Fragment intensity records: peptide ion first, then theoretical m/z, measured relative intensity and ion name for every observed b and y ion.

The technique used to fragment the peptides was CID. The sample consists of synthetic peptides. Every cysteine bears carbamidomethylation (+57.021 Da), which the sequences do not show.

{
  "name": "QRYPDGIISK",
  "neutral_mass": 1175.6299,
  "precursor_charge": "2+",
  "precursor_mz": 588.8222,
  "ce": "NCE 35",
  "mass_to_charge": [234.145, 259.171, 285.167, 330.659, 347.229, 359.169, 365.211, 415.711, 446.742, 448.230, 460.313, 472.253, 515.769, 517.334, 545.283, 632.361, 660.310, 717.331, 729.414, 830.416, 892.477, 943.500, 1030.532, 1048.579],
  "ab": [343, 3, 62, 9, 214, 4, 21, 42, 13, 45, 79, 71, 126, 984, 80, 24, 999, 58, 92, 511, 170, 825, 176, 67],
  "ion": ["y2", "y5(2+)", "b2", "b5(2+)", "y3", "b6(2+)", "y7(2+)", "b7(2+)", "y8(2+)", "b3", "y4", "b8(2+)", "b9(2+)", "y5", "b4", "y6", "b5", "b6", "y7", "b7", "y8", "b8", "b9", "y9"]
}

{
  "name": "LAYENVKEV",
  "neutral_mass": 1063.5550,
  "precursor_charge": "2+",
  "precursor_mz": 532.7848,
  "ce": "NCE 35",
  "mass_to_charge": [185.128, 247.129, 348.192, 359.193, 375.224, 409.724, 440.724, 474.245, 474.292, 476.243, 477.234, 588.335, 591.277, 690.346, 717.378, 818.441, 880.441, 947.483, 951.478],
  "ab": [135, 68, 97, 24, 249, 70, 516, 999, 999, 334, 202, 184, 60, 296, 192, 359, 562, 307, 120],
  "ion": ["b2", "y2", "b3", "y6(2+)", "y3", "b7(2+)", "y7(2+)", "b8(2+)", "y4", "y8(2+)", "b4", "y5", "b5", "b6", "y6", "b7", "y7", "b8", "y8"]
}

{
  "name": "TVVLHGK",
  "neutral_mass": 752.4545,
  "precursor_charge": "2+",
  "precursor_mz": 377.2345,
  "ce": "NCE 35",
  "mass_to_charge": [147.113, 201.123, 204.134, 227.642, 277.176, 300.192, 304.182, 326.711, 341.193, 413.276, 454.277, 550.335, 553.346, 607.356, 652.414],
  "ab": [26, 316, 25, 1, 51, 100, 7, 30, 67, 33, 120, 22, 999, 14, 7],
  "ion": ["y1", "b2", "y2", "y4(2+)", "y5(2+)", "b3", "b6(2+)", "y6(2+)", "y3", "b4", "y4", "b5", "y5", "b6", "y6"]
}

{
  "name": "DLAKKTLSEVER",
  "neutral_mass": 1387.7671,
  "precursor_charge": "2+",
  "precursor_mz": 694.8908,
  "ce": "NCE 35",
  "mass_to_charge": [229.118, 300.155, 304.162, 329.200, 403.230, 417.222, 428.250, 429.258, 481.269, 532.273, 543.314, 545.317, 556.345, 580.835, 607.835, 619.305, 637.377, 657.393, 732.389, 770.477, 833.436, 857.509, 961.531, 986.552, 1085.620, 1089.626, 1160.663, 1214.663, 1273.747],
  "ab": [46, 45, 13, 3, 80, 1, 30, 10, 56, 41, 5, 288, 93, 242, 13, 218, 570, 66, 253, 55, 999, 24, 897, 46, 17, 85, 32, 52, 1],
  "ion": ["b2", "b3", "y2", "b6(2+)", "y3", "y7(2+)", "b4", "b8(2+)", "y8(2+)", "y4", "b10(2+)", "y9(2+)", "b5", "y10(2+)", "b11(2+)", "y5", "y11(2+)", "b6", "y6", "b7", "y7", "b8", "y8", "b9", "b10", "y9", "y10", "b11", "y11"]
}

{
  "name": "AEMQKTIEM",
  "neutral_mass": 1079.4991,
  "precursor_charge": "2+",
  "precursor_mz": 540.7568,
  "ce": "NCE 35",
  "mass_to_charge": [150.058, 201.087, 279.101, 311.167, 332.127, 345.168, 375.197, 392.185, 401.710, 440.717, 460.186, 466.231, 493.233, 505.238, 588.281, 621.328, 689.329, 749.386, 802.413, 880.427, 931.455],
  "ab": [3, 251, 281, 12, 88, 13, 79, 233, 49, 999, 163, 525, 165, 165, 104, 253, 106, 221, 728, 458, 865],
  "ion": ["y1", "b2", "y2", "y5(2+)", "b3", "b6(2+)", "y6(2+)", "y3", "b7(2+)", "y7(2+)", "b4", "b8(2+)", "y4", "y8(2+)", "b5", "y5", "b6", "y6", "b7", "y7", "b8"]
}

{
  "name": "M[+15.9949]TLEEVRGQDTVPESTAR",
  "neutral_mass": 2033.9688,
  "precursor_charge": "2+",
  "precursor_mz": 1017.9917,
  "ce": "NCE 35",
  "mass_to_charge": [347.204, 434.236, 488.241, 491.217, 552.270, 563.278, 580.781, 588.272, 620.260, 638.796, 658.831, 660.331, 688.330, 708.365, 719.328, 759.400, 772.887, 801.377, 837.408, 844.893, 860.447, 875.429, 893.950, 895.417, 930.936, 932.451, 944.474, 975.474, 1060.509, 1103.533, 1160.554, 1175.536, 1276.584, 1316.655, 1375.652, 1415.724, 1472.705, 1544.766, 1601.748, 1673.809, 1786.893, 1789.827, 1860.864],
  "ab": [3, 124, 3, 5, 5, 12, 5, 10, 11, 13, 10, 237, 10, 354, 16, 41, 120, 22, 16, 17, 999, 36, 27, 10, 31, 32, 26, 100, 38, 4, 152, 513, 18, 3, 106, 5, 3, 11, 76, 3, 4, 13, 24],
  "ion": ["y3", "y4", "y9(2+)", "b4", "y10(2+)", "y5", "y11(2+)", "b10(2+)", "b5", "b11(2+)", "y12(2+)", "y6", "b12(2+)", "y13(2+)", "b6", "y7", "y14(2+)", "b14(2+)", "y15(2+)", "b15(2+)", "y8", "b7", "y16(2+)", "b16(2+)", "b17(2+)", "b8", "y17(2+)", "y9", "b9", "y10", "y11", "b10", "b11", "y12", "b12", "y13", "b13", "y14", "b14", "y15", "y16", "b16", "b17"]
}

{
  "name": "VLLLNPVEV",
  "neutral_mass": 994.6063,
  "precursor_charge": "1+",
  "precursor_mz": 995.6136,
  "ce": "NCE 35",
  "mass_to_charge": [326.244, 346.197, 439.328, 443.250, 553.371, 557.293, 650.424, 670.377, 749.492, 783.461, 878.535, 896.545],
  "ab": [112, 7, 36, 540, 507, 333, 74, 93, 269, 146, 999, 31],
  "ion": ["b3", "y3", "b4", "y4", "b5", "y5", "b6", "y6", "b7", "y7", "b8", "y8"]
}

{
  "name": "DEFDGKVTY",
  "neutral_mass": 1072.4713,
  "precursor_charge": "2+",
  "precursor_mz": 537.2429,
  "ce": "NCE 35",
  "mass_to_charge": [182.081, 245.077, 283.129, 284.160, 382.197, 392.145, 415.208, 446.706, 479.729, 507.172, 510.292, 564.194, 567.314, 682.341, 692.289, 791.357, 829.409, 892.405, 958.452],
  "ab": [335, 584, 308, 32, 161, 166, 165, 103, 12, 156, 55, 23, 267, 498, 105, 339, 999, 732, 1],
  "ion": ["y1", "b2", "y2", "y5(2+)", "y3", "b3", "y7(2+)", "b8(2+)", "y8(2+)", "b4", "y4", "b5", "y5", "y6", "b6", "b7", "y7", "b8", "y8"]
}

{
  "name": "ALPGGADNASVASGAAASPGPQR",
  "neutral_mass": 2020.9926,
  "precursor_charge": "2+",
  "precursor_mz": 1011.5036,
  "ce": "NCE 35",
  "mass_to_charge": [339.203, 396.224, 400.230, 457.252, 467.261, 554.305, 582.288, 628.323, 641.337, 696.331, 712.374, 767.368, 778.377, 783.411, 813.895, 842.406, 854.400, 854.448, 870.917, 911.469, 919.443, 953.469, 975.985, 998.501, 1024.506, 1069.538, 1111.538, 1168.559, 1168.607, 1239.596, 1255.639, 1310.634, 1326.676, 1381.671, 1440.719, 1468.703, 1555.746, 1565.755, 1622.777, 1626.783, 1683.804, 1740.826, 1837.879, 1847.888],
  "ab": [1, 1, 5, 11, 5, 229, 7, 1, 204, 4, 82, 22, 1, 92, 1, 6, 35, 35, 1, 88, 999, 63, 6, 76, 13, 171, 26, 52, 52, 50, 80, 42, 22, 114, 42, 127, 16, 4, 7, 4, 2, 4, 3, 12],
  "ion": ["b4", "b5", "y3", "y4", "b6", "y5", "b7", "y14(2+)", "y6", "b8", "y7", "b9", "y17(2+)", "y8", "y18(2+)", "y19(2+)", "b10", "y9", "y20(2+)", "y10", "y21(2+)", "b11", "y22(2+)", "y11", "b12", "y12", "b13", "b14", "y13", "b15", "y14", "b16", "y15", "b17", "y16", "b18", "y17", "b19", "b20", "y18", "y19", "y20", "y21", "b22"]
}